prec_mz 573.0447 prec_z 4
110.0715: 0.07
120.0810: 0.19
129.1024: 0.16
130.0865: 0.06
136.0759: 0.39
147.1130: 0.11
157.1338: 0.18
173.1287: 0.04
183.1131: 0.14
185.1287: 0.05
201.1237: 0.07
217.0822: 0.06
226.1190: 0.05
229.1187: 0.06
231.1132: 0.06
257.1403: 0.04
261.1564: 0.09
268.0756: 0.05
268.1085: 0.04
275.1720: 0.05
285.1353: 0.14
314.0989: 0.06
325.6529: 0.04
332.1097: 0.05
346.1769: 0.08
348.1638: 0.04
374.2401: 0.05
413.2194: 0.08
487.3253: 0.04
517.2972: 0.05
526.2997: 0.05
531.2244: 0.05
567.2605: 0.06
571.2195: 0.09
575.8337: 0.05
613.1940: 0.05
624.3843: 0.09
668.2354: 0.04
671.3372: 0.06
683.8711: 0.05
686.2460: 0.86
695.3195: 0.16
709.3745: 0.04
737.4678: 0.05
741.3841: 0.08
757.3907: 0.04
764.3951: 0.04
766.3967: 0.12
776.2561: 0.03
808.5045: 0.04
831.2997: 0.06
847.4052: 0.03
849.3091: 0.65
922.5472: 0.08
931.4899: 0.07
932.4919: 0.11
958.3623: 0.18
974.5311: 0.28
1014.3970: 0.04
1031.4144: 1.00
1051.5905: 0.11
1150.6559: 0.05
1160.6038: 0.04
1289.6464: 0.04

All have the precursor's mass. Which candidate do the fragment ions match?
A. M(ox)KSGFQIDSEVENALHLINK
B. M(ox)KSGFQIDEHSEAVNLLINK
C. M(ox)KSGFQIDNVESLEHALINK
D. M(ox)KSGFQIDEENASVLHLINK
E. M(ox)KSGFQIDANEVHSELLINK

A fits best. b and y ions that find a matching peak: 17 for A, 10 for B, 9 for C, 12 for D and 9 for E.

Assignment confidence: secure
Peak identities:
y1	147.1130
y2	261.1564
y3	374.2401
y4	487.3253
y5	624.3843
y6	737.4678
y7	808.5045
y8	922.5472
y9	1051.5905
y9++	526.2997
y10	1150.6559
y10++	575.8337
y12++	683.8711
y13++	741.3841
b5	567.2605
b6	695.3195
b6++	348.1638
y1-H2O	129.1024
y1-NH3	130.0865
y9-H2O++	517.2972
internal-DSE-H2O	314.0989
internal-DSE	332.1097
immonium H	110.0715
immonium F	120.0810